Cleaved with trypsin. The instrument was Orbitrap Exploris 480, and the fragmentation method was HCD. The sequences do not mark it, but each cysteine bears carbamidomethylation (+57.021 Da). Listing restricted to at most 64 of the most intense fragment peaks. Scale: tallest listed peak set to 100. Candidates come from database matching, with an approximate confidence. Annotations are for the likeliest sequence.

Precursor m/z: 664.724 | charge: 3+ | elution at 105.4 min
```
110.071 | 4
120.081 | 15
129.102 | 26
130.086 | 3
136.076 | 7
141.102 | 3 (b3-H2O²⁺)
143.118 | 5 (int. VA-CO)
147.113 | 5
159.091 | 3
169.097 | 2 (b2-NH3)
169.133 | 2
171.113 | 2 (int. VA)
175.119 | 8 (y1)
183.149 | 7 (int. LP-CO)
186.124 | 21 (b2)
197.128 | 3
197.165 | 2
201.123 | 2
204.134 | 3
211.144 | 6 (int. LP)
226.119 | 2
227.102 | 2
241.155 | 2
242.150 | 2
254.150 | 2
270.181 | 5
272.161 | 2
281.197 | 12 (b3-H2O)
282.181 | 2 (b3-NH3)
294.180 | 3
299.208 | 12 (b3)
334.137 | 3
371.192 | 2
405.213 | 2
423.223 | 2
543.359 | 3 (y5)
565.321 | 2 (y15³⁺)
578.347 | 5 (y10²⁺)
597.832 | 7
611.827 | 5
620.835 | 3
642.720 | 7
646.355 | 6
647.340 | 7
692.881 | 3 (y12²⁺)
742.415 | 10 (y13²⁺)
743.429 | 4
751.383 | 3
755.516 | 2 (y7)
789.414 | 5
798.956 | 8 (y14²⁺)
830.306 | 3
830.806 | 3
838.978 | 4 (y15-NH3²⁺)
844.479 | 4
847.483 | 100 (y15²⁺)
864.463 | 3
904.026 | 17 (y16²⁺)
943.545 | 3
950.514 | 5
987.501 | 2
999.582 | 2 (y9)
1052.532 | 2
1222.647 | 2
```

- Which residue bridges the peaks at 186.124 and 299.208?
  With a residue mass of 113.084, leucine or isoleucine (L/I) matches the gap of 113.084.

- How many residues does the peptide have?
  Length: 18 residues.

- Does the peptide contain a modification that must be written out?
  No, none.

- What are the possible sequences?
  GKLPIVNDRDELVAIIAR
Assignment confidence: almost certain
Alternatives: -